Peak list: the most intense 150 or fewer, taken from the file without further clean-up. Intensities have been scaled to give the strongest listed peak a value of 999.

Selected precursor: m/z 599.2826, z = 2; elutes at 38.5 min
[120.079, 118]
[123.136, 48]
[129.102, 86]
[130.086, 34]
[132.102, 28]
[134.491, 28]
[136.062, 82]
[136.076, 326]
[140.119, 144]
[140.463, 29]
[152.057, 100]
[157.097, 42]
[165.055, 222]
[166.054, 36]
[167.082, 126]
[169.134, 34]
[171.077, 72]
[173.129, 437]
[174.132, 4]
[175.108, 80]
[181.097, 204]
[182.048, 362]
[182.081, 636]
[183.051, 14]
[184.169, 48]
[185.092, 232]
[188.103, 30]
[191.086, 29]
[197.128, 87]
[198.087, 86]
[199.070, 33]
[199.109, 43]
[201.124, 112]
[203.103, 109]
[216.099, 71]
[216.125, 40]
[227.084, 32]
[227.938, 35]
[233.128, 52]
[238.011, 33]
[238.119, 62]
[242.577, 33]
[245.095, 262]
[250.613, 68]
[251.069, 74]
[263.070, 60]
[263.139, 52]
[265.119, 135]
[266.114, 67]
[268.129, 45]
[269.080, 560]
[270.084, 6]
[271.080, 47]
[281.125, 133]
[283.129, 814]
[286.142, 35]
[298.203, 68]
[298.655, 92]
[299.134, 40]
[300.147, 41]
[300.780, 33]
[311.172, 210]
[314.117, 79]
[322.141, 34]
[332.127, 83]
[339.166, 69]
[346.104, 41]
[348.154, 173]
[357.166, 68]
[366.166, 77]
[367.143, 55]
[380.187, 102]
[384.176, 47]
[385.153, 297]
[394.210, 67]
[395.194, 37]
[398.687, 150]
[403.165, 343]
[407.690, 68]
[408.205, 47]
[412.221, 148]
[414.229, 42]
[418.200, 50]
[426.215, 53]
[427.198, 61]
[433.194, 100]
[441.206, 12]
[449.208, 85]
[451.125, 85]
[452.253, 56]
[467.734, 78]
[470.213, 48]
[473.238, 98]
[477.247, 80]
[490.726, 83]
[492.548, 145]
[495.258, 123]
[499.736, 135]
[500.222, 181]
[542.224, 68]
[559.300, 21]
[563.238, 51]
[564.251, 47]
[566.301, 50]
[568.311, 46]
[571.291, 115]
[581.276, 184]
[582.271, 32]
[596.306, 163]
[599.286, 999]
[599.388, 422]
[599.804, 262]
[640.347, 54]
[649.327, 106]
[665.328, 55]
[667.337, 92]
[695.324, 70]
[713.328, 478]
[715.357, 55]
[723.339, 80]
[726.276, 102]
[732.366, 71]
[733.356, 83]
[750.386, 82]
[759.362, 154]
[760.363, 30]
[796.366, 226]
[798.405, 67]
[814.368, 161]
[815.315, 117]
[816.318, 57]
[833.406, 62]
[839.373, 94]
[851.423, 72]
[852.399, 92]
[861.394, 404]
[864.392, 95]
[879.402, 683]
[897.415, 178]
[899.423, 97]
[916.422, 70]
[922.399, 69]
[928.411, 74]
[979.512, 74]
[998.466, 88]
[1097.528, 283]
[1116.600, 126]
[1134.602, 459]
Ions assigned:
ion	m/z
y1 +Y	182.08
y2 +T	283.13
y3 +T	384.18
b2 +M[+15.9949]P	245.10
b3 +S	332.13
b4 +A	403.17
b5 +P	500.22
b7 +VN	713.33
y2-H2O	265.12
y3-H2O	366.17
b2-CH4SO	181.10
b2-H2O	227.08
b3-CH4SO	268.13
b3-H2O	314.12
b4-CH4SO	339.17
b4-H2O	385.15
b6-H2O	581.28
b7-CH4SO	649.33
b7-H2O	695.32
b8-H2O	796.37
b9-CH4SO	851.42
b9-H2O	897.42
b10-H2O	998.47
int PVN	311.17
int PVNT	412.22
int PSAPV	452.25
Y immonium	136.08
Peptide: M[+15.9949]PSAPVNTTTY [secure]
Chemical formula: C51H80N12O19S | Precursor error: +10.3 ppm | Explained intensity: 30% | Backbone bonds with an ion: 8 of 10 | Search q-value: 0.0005 | Source protein: Nibrin (NBN, O60934) | Protein positions: 353-363 | Organism: Homo sapiens | Observed mass: 1196.551 Da | Order taken from the database: M1-P2, V6-N7

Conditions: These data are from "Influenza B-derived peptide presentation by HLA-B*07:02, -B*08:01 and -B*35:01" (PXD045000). Sample origin: Homo sapiens. Experimental condition: strain: C1R.B*35:01; material: B-lymphoblastoid cells; genotype: transfected with HLA-B*35:01; treatment: uninfected; extract: HLA class I peptides immunopurified with W6/32 antibody; fraction: pool 2. Measurement was carried out with no protease digestion. The instrument used was Q Exactive.